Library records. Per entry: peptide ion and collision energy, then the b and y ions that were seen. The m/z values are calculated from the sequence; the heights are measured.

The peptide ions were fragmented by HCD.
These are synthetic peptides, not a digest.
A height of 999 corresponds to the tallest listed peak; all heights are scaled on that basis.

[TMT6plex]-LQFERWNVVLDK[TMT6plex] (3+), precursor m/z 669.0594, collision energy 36
(343.25 300) <b1>
(376.28 999) <y1>
(452.27 300) <b5++>
(471.31 200) <b2>
(491.30 400) <y2>
(602.33 300) <b7++>
(604.39 699) <y3>
(618.38 100) <b3>
(629.88 200) <y8++>
(651.86 300) <b8++>
(701.40 300) <b9++>
(703.46 599) <y4>
(747.42 200) <b4>
(757.94 200) <b10++>
(767.93 100) <y10++>
(802.52 200) <y5>
(815.45 699) <b11++>
(831.96 300) <y11++>
(1102.65 100) <y7>

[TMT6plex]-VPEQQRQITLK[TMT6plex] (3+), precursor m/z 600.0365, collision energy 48
(329.24 999) <b1>
(376.28 490) <y1>
(426.29 40) <b2>
(484.28 70) <b6++>
(489.36 210) <y2>
(494.33 10) <y6++>
(548.31 20) <b7++>
(555.33 280) <b3>
(558.36 10) <y7++>
(590.41 310) <y3>
(604.85 20) <b8++>
(622.39 30) <y8++>
(683.39 100) <b4>
(686.91 10) <y9++>
(703.49 110) <y4>
(735.44 90) <y10++>
(811.45 30) <b5>
(831.55 50) <y5>
(1095.61 10) <b7>
(1469.86 20) <y10>

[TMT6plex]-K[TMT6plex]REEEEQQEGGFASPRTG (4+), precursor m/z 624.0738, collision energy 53
(177.09 100) <y2>
(215.62 100) <y4++>
(248.51 50) <b2+++>
(294.22 50) <b1++>
(333.19 180) <y3>
(334.54 190) <b4+++>
(372.27 100) <b2++>
(377.56 200) <b5+++>
(420.57 280) <b6+++>
(425.21 70) <y9++>
(430.24 889) <y4>
(436.79 170) <b3++>
(463.26 170) <b7+++>
(501.31 270) <b4++>
(517.27 729) <y5>
(565.83 509) <b5++>
(587.43 80) <b1>
(588.31 999) <y6>
(630.35 569) <b6++>
(694.38 230) <b7++>
(735.38 150) <y7>
(792.40 190) <y8>
(822.93 50) <b9++>
(849.42 350) <y9>
(851.44 60) <b10++>
(978.46 90) <y10>

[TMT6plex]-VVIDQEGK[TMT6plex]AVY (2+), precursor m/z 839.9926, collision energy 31
(329.24 470) <b1>
(428.31 410) <b2>
(541.39 240) <b3>
(656.42 679) <b4>
(664.40 440) <b8++>
(699.92 729) <b9++>
(709.44 40) <y4>
(749.46 999) <b10++>
(766.47 300) <y5>
(784.48 90) <b5>
(895.51 140) <y6>
(913.52 230) <b6>
(970.54 50) <b7>
(1023.57 559) <y7>
(1138.59 370) <y8>
(1251.68 340) <y9>
(1350.75 450) <y10>

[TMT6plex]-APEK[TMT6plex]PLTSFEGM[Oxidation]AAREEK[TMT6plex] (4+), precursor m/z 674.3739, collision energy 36
(301.21 999) <b1>
(376.28 310) <y1>
(395.73 54) <y4++>
(398.26 27) <b2>
(431.25 108) <y5++>
(442.78 756) <b4++>
(466.77 216) <y6++>
(491.31 67) <b5++>
(505.32 216) <y2>
(527.30 270) <b3>
(547.85 364) <b6++>
(568.80 216) <y8++>
(598.38 257) <b7++>
(634.36 391) <y3>
(641.89 257) <b8++>
(687.71 27) <b15+++>
(706.86 40) <y10++>
(715.43 243) <b9++>
(723.40 162) <y15+++>
(750.37 108) <y11++>
(773.74 54) <b17+++>
(779.95 405) <b10++>
(798.76 648) <y17+++>
(800.90 122) <y12++>
(808.46 324) <b11++>
(857.44 54) <y13++>
(881.98 81) <b12++>
(884.56 40) <b4>
(905.96 257) <y14++>
(917.49 67) <b13++>
(1079.57 27) <y7>
(1160.11 203) <b17++>

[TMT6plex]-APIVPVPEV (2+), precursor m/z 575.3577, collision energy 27
(247.13 20) <y2>
(301.21 30) <b1>
(344.18 999) <y3>
(511.34 30) <b3>
(540.30 70) <y5>
(610.41 400) <b4>
(707.47 30) <b5>
(806.53 859) <b6>
(903.59 30) <b7>

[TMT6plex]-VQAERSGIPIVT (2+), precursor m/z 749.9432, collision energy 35
(120.07 28) <y1>
(219.13 222) <y2>
(329.24 389) <b1>
(429.27 222) <y4>
(450.76 55) <b6++>
(457.30 166) <b2>
(479.27 166) <b7++>
(528.33 83) <b3>
(535.81 416) <b8++>
(584.34 749) <b9++>
(640.88 999) <b10++>
(657.38 83) <b4>
(690.41 527) <b11++>
(842.51 28) <y8>
(957.53 28) <b7>
(1070.62 166) <b8>
(1170.65 111) <y11>
(1280.75 55) <b10>

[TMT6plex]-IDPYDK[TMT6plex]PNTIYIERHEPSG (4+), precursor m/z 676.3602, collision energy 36
(163.07 90) <y2>
(260.12 400) <y3>
(343.25 150) <b1>
(389.17 10) <y4>
(406.19 20) <y7++>
(458.28 709) <b2>
(462.73 20) <y8++>
(544.26 40) <y9++>
(555.33 190) <b3>
(595.84 999) <b6++>
(644.37 80) <b7++>
(682.33 80) <y6>
(701.39 210) <b8++>
(718.40 40) <b4>
(726.41 90) <b14+++>
(749.05 30) <y17+++>
(751.92 230) <b9++>
(772.09 70) <b15+++>
(808.46 140) <b10++>
(811.37 150) <y7>
(815.11 150) <b16+++>
(833.42 260) <b5>
(889.99 60) <b11++>
(924.45 190) <y8>
(946.53 20) <b12++>
(1087.52 340) <y9>
(1200.60 40) <y10>

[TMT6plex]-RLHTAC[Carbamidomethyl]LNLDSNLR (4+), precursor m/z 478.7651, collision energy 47
(175.12 679) <y1>
(193.64 90) <b1++>
(246.49 40) <b4+++>
(250.18 20) <b2++>
(270.17 10) <b5+++>
(288.20 230) <y2>
(318.71 380) <b3++>
(369.23 589) <b4++>
(386.27 120) <b1>
(402.25 150) <y3>
(404.75 999) <b5++>
(484.77 729) <b6++>
(489.28 939) <y4>
(499.36 50) <b2>
(541.31 40) <b7++>
(598.33 90) <b8++>
(604.30 400) <y5>
(636.41 40) <b3>
(717.39 70) <y6>
(737.46 20) <b4>
(808.50 50) <b5>
(831.43 20) <y7>
(968.53 10) <b6>

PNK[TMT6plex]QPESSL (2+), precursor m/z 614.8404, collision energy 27
(212.10 110) <b2>
(219.13 50) <y2>
(306.17 50) <y3>
(349.21 210) <b4++>
(397.74 60) <b5++>
(462.26 589) <b6++>
(505.78 430) <b7++>
(532.26 779) <y5>
(549.29 420) <b8++>
(566.31 40) <y8++>
(569.36 190) <b3>
(660.32 40) <y6>
(697.42 999) <b4>
(923.51 40) <b6>
(1017.58 110) <y7>

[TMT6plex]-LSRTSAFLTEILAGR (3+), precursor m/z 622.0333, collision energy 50
(175.12 999) <y1>
(232.14 270) <y2>
(293.70 140) <b3++>
(303.18 380) <y3>
(343.25 549) <b1>
(387.74 100) <b5++>
(416.26 440) <y4>
(423.26 230) <b6++>
(430.29 270) <b2>
(496.79 529) <b7++>
(510.30 20) <y9++>
(529.35 500) <y5>
(553.33 260) <b8++>
(586.39 30) <b3>
(603.86 210) <b9++>
(658.39 250) <y6>
(668.38 210) <b10++>
(759.44 410) <y7>
(761.42 20) <y14++>
(774.47 60) <b5>
(845.50 130) <b6>
(872.52 170) <y8>
(992.57 150) <b7>
(1019.59 110) <y9>
(1090.63 70) <y10>
(1105.66 50) <b8>
(1177.66 110) <y11>
(1206.70 40) <b9>
(1278.71 40) <y12>
(1335.75 70) <b10>

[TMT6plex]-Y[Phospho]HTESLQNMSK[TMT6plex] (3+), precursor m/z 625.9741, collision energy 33
(305.63 90) <b2++>
(356.16 80) <b3++>
(376.28 390) <y1>
(418.73 30) <y5++>
(420.68 450) <b4++>
(463.31 999) <y2>
(464.19 709) <b5++>
(473.20 30) <b1>
(520.74 150) <b6++>
(584.77 420) <b7++>
(594.35 519) <y3>
(610.26 170) <b2>
(641.79 340) <b8++>
(707.31 30) <b9++>
(708.39 659) <y4>
(711.31 30) <b3>
(836.45 230) <y5>
(840.35 150) <b4>
(927.38 70) <b5>
(949.53 30) <y6>
(1036.57 40) <y7>
(1040.47 50) <b6>

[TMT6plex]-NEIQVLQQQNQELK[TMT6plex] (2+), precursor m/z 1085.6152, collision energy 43
(344.21 350) <b1>
(376.28 400) <y1>
(473.26 999) <b2>
(489.36 220) <y2>
(586.34 470) <b3>
(618.40 110) <y3>
(714.40 809) <b4>
(746.46 60) <y4>
(813.47 340) <b5>
(860.50 70) <y5>
(926.55 140) <b6>
(988.56 50) <y6>
(1054.61 70) <b7>
(1357.76 20) <y9>

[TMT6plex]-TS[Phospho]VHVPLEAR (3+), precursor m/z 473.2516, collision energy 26
(175.12 50) <y1>
(246.16 140) <y2>
(293.17 220) <y5++>
(342.71 30) <y6++>
(367.68 589) <b4++>
(375.20 40) <y3>
(411.24 20) <y7++>
(417.21 90) <b5++>
(460.77 10) <y8++>
(488.28 60) <y4>
(498.22 20) <b2>
(585.34 999) <y5>
(586.80 20) <b8++>
(597.28 10) <b3>
(684.40 100) <y6>
(734.34 70) <b4>
(833.41 10) <b5>